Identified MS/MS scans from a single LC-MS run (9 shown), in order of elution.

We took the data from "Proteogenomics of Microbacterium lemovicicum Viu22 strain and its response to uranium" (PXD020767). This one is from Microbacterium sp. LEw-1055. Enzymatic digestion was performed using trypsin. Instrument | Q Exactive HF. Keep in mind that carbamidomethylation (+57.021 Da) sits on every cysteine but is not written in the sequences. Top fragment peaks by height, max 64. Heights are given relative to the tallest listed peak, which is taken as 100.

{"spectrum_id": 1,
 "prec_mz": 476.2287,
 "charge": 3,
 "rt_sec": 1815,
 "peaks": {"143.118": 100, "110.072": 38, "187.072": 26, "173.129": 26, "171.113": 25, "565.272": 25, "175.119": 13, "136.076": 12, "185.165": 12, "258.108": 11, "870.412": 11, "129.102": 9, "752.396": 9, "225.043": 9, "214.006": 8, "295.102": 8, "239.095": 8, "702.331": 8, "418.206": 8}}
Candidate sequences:
  AVADAEPAHFEGGR (90%)
Modified residues: none; Monoisotopic mass: 1425.6637 Da; Error: +0.4 ppm
Fragment annotation:
143.118: a2
110.072: immonium H
187.072: AD internal
171.113: b2
565.272: y5
175.119: y1
258.108: ADA internal
870.412: y8
702.331: y6
418.206: y4

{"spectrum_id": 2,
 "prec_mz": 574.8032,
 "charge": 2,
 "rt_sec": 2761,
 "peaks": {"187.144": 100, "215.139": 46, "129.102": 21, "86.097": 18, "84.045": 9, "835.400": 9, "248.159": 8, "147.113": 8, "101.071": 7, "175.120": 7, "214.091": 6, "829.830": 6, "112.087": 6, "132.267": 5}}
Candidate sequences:
  TLVGAAAMADTK (90%)
Modified residues: none; Monoisotopic mass: 1147.5907 Da; Error: +1.0 ppm
Fragment annotation:
187.144: a2
215.139: b2
129.102: y1-H2O
86.097: immonium L/I
835.400: y9
248.159: y2
147.113: y1

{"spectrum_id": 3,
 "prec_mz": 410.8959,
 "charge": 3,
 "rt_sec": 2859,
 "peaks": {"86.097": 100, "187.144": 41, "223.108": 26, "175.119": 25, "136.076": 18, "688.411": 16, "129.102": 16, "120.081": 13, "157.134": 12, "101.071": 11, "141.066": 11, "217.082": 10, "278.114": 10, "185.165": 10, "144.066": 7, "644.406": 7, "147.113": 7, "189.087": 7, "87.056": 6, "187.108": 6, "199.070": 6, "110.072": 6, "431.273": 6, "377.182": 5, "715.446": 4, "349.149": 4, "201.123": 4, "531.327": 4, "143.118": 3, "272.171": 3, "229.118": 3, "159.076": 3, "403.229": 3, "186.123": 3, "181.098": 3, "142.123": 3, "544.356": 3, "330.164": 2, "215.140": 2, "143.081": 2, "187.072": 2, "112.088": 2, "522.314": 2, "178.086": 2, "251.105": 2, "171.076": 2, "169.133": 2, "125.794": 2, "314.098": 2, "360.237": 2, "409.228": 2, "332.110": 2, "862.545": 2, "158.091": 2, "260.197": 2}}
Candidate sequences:
  ADTDLAIKIDR (99%)
Modified residues: none; Monoisotopic mass: 1229.6616 Da; Error: +3.5 ppm
Fragment annotation:
86.097: immonium L/I
175.119: y1
644.406: y5
715.446: y6
531.327: y4
159.076: a2
403.229: y3
187.072: b2
112.088: immonium R-NH3
314.098: DTD-H2O internal
332.110: DTD internal
158.091: y1-NH3
Likely co-fragmented peptide: TLDTLGSLAGKR [z=3] - b2 215.140, b3 330.164, y3 360.237, y4 431.273, y5 544.356, y7 688.411

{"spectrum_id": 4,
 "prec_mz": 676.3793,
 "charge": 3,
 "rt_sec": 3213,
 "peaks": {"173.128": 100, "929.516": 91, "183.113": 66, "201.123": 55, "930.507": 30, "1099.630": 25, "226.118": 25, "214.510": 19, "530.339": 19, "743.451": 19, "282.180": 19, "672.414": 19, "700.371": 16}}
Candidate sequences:
  VTVSGIDKQAVGEAAANIRK (90%)
Modified residues: none; Monoisotopic mass: 2026.1171 Da; Error: -0.5 ppm
Fragment annotation:
173.128: a2
929.516: y9
183.113: b2-H2O
201.123: b2
1099.630: y11
530.339: y4
743.451: y7
282.180: b3-H2O
672.414: y6

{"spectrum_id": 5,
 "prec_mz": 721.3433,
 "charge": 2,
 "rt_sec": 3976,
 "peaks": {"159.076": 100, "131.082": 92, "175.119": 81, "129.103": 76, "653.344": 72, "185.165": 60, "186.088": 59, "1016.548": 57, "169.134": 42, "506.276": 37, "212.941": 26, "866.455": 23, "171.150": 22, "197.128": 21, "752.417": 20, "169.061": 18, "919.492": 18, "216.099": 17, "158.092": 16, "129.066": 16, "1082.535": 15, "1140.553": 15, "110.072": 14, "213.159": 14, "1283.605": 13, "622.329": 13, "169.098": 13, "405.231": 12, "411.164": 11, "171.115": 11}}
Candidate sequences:
  SAGSGSENVFTMVR (99%)
Modified residues: none; Monoisotopic mass: 1440.6667 Da; Error: +3.7 ppm
Fragment annotation:
159.076: b2
131.082: a2
175.119: y1
653.344: y5
506.276: y4
866.455: y7
752.417: y6
216.099: b3
158.092: y1-NH3
129.066: AG internal
1082.535: y9
1283.605: y12
405.231: y3

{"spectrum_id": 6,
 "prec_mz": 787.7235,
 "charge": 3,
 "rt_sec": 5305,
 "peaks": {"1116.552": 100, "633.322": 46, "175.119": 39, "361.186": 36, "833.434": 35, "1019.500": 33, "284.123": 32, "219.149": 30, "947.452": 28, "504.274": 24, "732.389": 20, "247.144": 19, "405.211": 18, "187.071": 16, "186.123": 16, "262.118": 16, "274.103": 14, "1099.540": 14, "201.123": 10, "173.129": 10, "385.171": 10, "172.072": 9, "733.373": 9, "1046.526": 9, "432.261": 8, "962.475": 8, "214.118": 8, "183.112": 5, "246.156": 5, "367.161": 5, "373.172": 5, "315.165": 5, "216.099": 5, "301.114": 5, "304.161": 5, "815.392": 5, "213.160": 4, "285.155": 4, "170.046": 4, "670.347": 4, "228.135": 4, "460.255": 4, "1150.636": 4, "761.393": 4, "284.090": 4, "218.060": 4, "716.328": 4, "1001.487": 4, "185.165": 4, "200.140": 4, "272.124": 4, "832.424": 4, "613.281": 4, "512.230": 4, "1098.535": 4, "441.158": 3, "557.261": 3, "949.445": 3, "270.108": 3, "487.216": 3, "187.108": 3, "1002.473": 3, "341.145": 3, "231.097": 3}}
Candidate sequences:
  VFNVTGDVLNGEPGETVEVTER (99%)
Modified residues: none; Monoisotopic mass: 2360.1496 Da; Error: -0.4 ppm
Fragment annotation:
633.322: y5
175.119: y1
361.186: b3
833.434: y7
1019.500: y9
284.123: GEP internal
219.149: a2
504.274: y4
732.389: y6
247.144: b2
405.211: y3
187.071: GE internal
186.123: NV-CO internal
262.118: FN internal
274.103: TGD internal
1099.540: b11-NH3
201.123: VT internal
173.129: VT-CO internal
385.171: PGET internal
172.072: NG internal
432.261: a4
962.475: y8
214.118: NV internal
183.112: VT-H2O internal
373.172: VTGD internal
315.165: NVT internal
301.114: NGE internal
304.161: y2
815.392: b8-NH3
213.160: VL internal
285.155: LNG internal
228.135: LN internal
460.255: b4
716.328: b7-NH3
1001.487: y9-H2O
185.165: VL-CO internal
200.140: LN-CO internal
272.124: GDV internal
832.424: b8
613.281: PGETVE internal
1098.535: y10-H2O
1002.473: y9-NH3
341.145: GEPG internal
231.097: ET internal

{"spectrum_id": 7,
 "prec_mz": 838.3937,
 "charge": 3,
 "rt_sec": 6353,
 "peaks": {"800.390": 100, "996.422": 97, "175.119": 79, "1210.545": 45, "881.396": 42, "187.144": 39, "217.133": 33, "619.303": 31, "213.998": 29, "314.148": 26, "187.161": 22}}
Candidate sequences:
  RQDEIGTPFCVTIDFDSLEDR (90%)
Modified residues: only the fixed ones; Monoisotopic mass: 2512.1540 Da; Error: +2.1 ppm
Fragment annotation:
800.390: b7
996.422: y8
175.119: y1
1210.545: y10
881.396: y7
619.303: y5

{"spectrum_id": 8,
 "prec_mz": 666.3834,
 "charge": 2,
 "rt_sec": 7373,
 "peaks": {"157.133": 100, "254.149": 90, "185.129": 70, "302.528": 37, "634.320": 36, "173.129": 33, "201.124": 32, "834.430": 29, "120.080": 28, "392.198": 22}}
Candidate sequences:
  ALSLLTVLENMK (90%)
Modified residues: none; Monoisotopic mass: 1330.7530 Da; Error: -0.6 ppm
Fragment annotation:
157.133: a2
254.149: b3-H2O
185.129: b2
634.320: y5
173.129: LS-CO internal
201.124: LS internal
834.430: y7
392.198: y3

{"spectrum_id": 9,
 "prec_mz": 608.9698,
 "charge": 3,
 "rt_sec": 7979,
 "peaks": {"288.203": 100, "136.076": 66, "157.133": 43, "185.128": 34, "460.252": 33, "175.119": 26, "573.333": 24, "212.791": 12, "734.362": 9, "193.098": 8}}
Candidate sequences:
  MNVFPDFGSLSGIGDLR (90%)
Modified residues: none; Monoisotopic mass: 1823.8876 Da; Error: -0.0 ppm
Fragment annotation:
288.203: y2
460.252: y4
175.119: y1
573.333: y5